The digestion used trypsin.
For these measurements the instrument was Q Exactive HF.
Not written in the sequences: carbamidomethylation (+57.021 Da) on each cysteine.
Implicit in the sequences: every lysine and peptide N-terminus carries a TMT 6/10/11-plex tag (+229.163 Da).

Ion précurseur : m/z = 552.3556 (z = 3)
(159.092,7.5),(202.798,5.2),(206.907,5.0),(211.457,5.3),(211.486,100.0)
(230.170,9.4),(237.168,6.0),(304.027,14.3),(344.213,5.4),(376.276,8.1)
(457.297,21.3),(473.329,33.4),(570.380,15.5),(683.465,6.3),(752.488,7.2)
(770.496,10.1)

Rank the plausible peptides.
NILLSIGELPK (prob. 99%)

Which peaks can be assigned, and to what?
376.276 [y1], 473.329 [y2], 237.168 [y2^2], 344.213 [b1], 457.297 [b2], 570.380 [b3], 683.465 [b4], 770.496 [b5], 752.488 [b5-H2O], 230.170 [tag ion]

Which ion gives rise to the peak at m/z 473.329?
The peak at m/z 473.329 is assigned to y2, which represents the last 2 residues (PK), charge 1+.

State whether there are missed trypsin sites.
No, none.

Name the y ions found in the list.
y1 and y2.